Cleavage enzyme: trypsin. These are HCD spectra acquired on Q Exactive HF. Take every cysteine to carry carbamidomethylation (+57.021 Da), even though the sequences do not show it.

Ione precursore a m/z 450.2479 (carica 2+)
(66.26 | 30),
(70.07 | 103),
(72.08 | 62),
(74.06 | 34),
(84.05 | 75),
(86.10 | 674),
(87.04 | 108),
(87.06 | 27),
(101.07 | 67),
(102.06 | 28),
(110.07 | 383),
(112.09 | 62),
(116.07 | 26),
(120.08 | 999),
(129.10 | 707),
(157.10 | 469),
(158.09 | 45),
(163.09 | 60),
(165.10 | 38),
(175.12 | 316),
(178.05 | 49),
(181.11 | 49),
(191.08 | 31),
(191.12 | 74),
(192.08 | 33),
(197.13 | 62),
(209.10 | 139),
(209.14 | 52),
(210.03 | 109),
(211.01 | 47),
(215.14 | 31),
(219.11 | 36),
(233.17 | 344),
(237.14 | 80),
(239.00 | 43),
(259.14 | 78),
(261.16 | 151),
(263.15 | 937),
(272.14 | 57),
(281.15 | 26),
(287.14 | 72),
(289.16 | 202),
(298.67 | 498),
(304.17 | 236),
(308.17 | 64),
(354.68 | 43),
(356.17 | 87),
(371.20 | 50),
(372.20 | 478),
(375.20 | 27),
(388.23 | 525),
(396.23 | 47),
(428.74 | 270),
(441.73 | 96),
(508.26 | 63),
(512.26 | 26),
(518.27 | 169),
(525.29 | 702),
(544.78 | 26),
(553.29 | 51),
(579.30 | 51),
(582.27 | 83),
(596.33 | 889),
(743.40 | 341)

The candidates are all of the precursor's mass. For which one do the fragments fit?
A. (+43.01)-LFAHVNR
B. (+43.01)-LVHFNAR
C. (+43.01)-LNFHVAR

A - (+43.01)-LFAHVNR. Tally of matched b and y ions: 13 for A, 4 for B and 4 for C.

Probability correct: 90%
Peak labels: 175.12 (y1); 289.16 (y2); 388.23 (y3); 525.29 (y4); 263.15 (y4^2); 596.33 (y5); 298.67 (y5^2); 743.40 (y6); 372.20 (y6^2); 157.10 (b1); 304.17 (b2); 375.20 (b3); 512.26 (b4); 158.09 (y1-17); 272.14 (y2-17); 371.20 (y3-17); 508.26 (y4-17); 579.30 (y5-17); 129.10 (a1); 441.73 (p-17^2); 181.11 (internal AH-28); 191.12 (internal FA-28); 209.10 (internal AH); 209.14 (internal HV-28); 219.11 (internal FA); 237.14 (internal HV); 308.17 (internal AHV); 356.17 (internal FAH); 72.08 (immonium V); 86.10 (immonium L/I); 87.06 (immonium N); 110.07 (immonium H); 112.09 (immonium R-17); 120.08 (immonium F)